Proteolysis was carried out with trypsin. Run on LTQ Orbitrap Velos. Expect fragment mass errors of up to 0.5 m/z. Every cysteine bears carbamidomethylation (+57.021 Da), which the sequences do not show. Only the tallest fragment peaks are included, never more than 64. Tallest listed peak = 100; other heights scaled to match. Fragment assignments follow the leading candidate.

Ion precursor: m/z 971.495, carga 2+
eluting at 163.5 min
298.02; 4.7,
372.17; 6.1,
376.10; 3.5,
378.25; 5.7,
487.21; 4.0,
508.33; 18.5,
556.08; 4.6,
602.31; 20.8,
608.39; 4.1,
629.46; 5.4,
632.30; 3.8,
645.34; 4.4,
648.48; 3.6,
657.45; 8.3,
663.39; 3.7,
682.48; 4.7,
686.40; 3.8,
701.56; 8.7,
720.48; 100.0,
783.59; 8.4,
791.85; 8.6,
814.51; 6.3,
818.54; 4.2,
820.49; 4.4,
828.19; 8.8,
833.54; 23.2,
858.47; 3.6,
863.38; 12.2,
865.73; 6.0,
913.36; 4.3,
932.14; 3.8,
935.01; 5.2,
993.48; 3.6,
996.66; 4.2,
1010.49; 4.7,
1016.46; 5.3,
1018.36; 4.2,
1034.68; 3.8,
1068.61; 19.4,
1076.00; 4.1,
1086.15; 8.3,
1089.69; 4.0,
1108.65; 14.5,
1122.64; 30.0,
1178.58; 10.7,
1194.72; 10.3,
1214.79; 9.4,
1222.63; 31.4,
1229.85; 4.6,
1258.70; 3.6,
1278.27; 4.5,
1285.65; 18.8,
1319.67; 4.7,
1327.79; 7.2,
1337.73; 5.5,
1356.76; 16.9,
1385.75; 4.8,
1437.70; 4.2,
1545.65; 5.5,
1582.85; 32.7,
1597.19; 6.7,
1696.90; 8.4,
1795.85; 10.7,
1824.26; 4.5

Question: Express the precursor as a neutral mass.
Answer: It comes to 1940.975 Da, via (m/z − 1.00728) × 2.

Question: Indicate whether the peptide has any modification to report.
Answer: No, none to report.

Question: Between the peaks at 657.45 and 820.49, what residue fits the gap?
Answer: The residue mass of tyrosine (Y) is 163.06, which matches the gap of 163.04.

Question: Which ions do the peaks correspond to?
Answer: 508.33 y4 | 720.48 y6 | 833.54 y7 | 1122.64 y9 | 1285.65 y10 | 1356.76 y11 | 1582.85 y13 | 791.85 y13 2+ | 865.73 y14 2+ | 657.45 b6 | 820.49 b7 | 1222.63 b10 | 1319.67 b11 | 1696.90 b14 | 1795.85 b15 | 629.46 a6 | 1194.72 a10

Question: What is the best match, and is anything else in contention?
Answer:
1) VLFPEAYCEIPDYVVK 99%